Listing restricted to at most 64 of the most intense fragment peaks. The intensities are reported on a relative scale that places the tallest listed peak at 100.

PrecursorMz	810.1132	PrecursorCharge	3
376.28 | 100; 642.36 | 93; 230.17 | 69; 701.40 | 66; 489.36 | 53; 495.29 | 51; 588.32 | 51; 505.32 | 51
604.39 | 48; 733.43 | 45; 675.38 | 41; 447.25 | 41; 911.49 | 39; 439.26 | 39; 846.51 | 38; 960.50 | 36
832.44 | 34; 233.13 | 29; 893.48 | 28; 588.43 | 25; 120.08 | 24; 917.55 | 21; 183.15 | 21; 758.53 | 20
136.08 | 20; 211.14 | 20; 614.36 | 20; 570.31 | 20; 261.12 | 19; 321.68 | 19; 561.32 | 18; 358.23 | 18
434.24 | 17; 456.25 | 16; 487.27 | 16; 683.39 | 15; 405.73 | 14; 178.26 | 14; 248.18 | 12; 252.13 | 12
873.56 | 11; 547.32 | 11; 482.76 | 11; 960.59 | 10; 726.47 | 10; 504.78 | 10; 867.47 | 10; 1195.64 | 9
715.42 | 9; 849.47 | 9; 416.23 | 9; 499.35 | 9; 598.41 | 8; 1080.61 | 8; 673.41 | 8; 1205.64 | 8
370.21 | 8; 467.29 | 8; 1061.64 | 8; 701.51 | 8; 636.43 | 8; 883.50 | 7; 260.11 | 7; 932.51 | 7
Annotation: y(1) = 376.28, y(2) = 489.36, y(3) = 588.43, y(4) = 701.51, y(5) = 758.53, y(6) = 873.56, y(7) = 960.59, y(8) = 1061.64, b(2) = 416.23, b(3) = 487.27, b(4) = 588.32, b(5) = 701.40, b(6) = 832.44, b(7) = 960.50, b(4)-H2O = 570.31, b(5)-H2O = 683.39, a(5) = 673.41, a(7) = 932.51, F immonium = 120.08, Y immonium = 136.08, cleaved tag = 230.17
Interpretation: [+229.1629]-DAATIMQPYFTSN[+0.9840]GLVIK[+229.1629]
Certainty: near certain
Lower-ranked matches: none close
Modified residues: a TMT 6/10/11-plex tag on the N-terminus, deamidation on N13 and a TMT 6/10/11-plex tag on K18; Formula: C105[13C]8H180N22[15N]2O32S; Calculated monoisotopic mass: 2427.3125 Da; Mass error: +2.2 ppm; Cleavages seen: 14 of 17; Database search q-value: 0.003; Observed mass: 2427.318 Da; Stretches of unproven order: D1-A2, P8-F10

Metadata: This sample is of Cricetulus griseus origin. The sample: tmt channels: CHO-K1-IgG cells, CHL-YN-IgG cells, lung tissue (triplicates); fraction: 12. The digestion used trypsin. Fragmentation by HCD; spectra measured on Orbitrap Fusion Lumos.